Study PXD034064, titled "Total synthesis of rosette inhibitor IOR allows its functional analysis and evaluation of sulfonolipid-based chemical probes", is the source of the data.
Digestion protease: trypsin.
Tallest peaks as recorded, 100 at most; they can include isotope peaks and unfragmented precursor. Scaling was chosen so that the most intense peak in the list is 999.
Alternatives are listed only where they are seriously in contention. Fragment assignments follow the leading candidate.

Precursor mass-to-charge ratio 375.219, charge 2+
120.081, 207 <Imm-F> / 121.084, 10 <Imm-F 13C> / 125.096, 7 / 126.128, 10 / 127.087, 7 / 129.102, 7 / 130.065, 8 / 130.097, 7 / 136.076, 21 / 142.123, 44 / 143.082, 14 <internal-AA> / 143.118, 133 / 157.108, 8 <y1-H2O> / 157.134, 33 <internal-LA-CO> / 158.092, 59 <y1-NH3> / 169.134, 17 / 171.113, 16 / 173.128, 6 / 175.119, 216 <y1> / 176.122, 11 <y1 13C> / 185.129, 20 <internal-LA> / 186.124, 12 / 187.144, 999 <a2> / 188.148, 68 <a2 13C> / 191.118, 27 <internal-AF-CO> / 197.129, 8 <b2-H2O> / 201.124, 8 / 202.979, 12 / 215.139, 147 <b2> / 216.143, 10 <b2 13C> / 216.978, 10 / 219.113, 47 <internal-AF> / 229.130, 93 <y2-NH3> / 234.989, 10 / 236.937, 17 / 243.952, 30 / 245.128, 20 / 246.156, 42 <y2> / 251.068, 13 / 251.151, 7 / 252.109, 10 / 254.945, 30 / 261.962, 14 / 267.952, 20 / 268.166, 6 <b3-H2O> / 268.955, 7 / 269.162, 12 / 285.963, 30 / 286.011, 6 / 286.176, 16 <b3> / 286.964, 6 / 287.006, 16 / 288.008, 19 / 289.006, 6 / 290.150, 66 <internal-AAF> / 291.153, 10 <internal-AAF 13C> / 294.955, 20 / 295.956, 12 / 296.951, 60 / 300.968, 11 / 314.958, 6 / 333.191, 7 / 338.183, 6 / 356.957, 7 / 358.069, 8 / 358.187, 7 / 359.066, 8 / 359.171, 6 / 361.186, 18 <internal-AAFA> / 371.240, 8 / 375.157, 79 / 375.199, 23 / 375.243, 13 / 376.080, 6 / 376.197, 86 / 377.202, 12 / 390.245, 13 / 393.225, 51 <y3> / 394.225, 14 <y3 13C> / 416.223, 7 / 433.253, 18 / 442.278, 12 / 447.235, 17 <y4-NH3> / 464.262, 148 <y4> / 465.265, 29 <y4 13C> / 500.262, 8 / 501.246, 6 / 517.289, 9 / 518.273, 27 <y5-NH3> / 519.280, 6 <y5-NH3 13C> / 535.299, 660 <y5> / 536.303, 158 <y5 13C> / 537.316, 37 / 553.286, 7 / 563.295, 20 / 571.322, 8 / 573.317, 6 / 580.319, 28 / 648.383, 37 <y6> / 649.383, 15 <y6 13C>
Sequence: TLAAFAR (prob. 0.99)
Chemical formula: C34H56N10O9
Calculated mass: 748.4232 Da
Cleavages seen: 6 of 6
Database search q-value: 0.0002
Protein match: Uncharacterized protein (PTSG_10041, F2UPC1)
Position in protein: 350-356
Taxon: Salpingoeca rosetta